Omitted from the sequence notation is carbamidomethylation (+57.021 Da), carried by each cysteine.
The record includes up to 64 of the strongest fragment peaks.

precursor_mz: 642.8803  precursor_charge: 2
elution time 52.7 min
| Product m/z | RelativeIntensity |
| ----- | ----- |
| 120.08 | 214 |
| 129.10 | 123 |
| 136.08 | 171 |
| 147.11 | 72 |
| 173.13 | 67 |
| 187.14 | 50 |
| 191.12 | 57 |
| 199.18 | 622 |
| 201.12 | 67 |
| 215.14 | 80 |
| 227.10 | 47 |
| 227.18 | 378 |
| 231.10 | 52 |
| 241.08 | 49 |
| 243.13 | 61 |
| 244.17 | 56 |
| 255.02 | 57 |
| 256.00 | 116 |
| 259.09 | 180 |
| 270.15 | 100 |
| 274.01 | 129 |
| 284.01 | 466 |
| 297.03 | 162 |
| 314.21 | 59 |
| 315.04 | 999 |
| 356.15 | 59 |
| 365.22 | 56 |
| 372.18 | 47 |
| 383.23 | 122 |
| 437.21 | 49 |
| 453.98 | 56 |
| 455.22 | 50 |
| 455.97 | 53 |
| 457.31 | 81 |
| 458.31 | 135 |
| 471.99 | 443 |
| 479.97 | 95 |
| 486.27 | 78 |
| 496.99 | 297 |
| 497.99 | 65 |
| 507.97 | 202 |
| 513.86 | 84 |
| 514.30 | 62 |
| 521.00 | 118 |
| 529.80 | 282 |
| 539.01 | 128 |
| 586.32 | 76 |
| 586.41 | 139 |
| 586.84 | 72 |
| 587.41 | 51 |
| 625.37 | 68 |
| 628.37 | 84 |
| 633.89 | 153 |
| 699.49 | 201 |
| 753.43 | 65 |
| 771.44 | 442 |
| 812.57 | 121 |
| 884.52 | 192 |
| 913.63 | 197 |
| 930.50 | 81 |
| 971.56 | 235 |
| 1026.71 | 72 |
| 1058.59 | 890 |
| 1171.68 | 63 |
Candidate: LLSSIEPLREK
P(correct): 99%
Formula: C57H101N15O18 | Precursor mass error: +0.9 ppm | Cleavages seen: 6 of 10 | From protein: Cytoplasmic tyrosine-protein kinase BMX (BMX, P51813) | Location: 662-672 | Organism: Homo sapiens
Fragment ions:
ion	m/z
y1-H2O	129.10
y1	147.11
a2	199.18
b2	227.18
b3	314.21
b4-H2O	383.23
y9++	529.80
y6-H2O	753.43
y6	771.44
y7	884.52
y8	971.56
y9	1058.59
y10	1171.68

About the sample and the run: The specimen is from Homo sapiens. Tandem mass spectra were obtained by HCD.